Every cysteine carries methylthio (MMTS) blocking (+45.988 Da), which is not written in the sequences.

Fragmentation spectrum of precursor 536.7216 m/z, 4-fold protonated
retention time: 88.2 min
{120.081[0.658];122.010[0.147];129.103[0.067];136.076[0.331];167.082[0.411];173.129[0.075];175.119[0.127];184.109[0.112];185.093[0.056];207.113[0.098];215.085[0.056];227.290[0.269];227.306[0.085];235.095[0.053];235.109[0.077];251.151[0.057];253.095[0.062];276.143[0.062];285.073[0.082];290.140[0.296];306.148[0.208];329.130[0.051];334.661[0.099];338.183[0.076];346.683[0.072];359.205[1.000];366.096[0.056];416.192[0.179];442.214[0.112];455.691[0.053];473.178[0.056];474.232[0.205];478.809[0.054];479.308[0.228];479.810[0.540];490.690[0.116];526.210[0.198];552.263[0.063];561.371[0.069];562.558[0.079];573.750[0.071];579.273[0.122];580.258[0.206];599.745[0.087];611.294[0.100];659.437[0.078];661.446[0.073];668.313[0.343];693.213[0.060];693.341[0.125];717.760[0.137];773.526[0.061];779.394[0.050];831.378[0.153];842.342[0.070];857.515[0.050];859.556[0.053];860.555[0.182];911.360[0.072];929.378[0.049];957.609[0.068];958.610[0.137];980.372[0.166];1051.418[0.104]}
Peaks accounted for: y1 = 175.12, y3 = 359.21, y4 = 474.23, y5 = 611.29, y5(2+) = 306.15, y6 = 668.31, y6(2+) = 334.66, y7 = 831.38, y7(2+) = 416.19, y8 = 980.37, y8(2+) = 490.69, y9 = 1051.42, y9(2+) = 526.21, y10(2+) = 599.75, y12(2+) = 717.76, b3-H2O = 329.13, b4-H2O = 442.21, b5-H2O = 579.27, b5-NH3 = 580.26, b5-H2O(2+) = 290.14, b6-NH3 = 693.34, b6-H2O(2+) = 346.68, b7-NH3 = 842.34, b8-NH3 = 929.38, b10-H2O(2+) = 573.75, int(PS-H2O) = 167.08, int(PS) = 185.09, int(SF-CO) = 207.11, int(SF) = 235.11, int(LH) = 251.15, int(HD) = 253.10, int(SLH) = 338.18, int(YGHD) = 473.18, Imm-F = 120.08, Imm-Y = 136.08
Proposed sequence: QMSLHLCSFACYGHDPSR
Conf.: 0.99
Monoisotopic mass: 2142.8566 Da | Mass error: +0.3 ppm | Explained intensity: 67% | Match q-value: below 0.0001 | Source protein: Oil body-associated protein 2A (OBAP2A, Q941A4) | Residues: 48-65 | Protein's organism: Arabidopsis thaliana | Neutral mass: 2142.857 Da | Order not shown by the fragments: Q1-L6, C7-S8, P16-S17

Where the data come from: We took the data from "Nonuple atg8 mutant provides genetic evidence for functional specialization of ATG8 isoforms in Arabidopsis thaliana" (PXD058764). The specimen is from Arabidopsis thaliana. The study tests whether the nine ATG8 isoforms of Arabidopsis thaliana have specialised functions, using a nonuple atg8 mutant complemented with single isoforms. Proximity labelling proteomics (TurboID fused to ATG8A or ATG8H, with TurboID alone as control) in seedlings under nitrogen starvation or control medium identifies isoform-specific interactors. Sample conditions: strain: Col-0; material: seedlings, 7-day-old; extract: streptavidin pull-down of biotinylated proteins, on-bead trypsin digest. The digestion used trypsin. Setup: Orbitrap Exploris 480, HCD.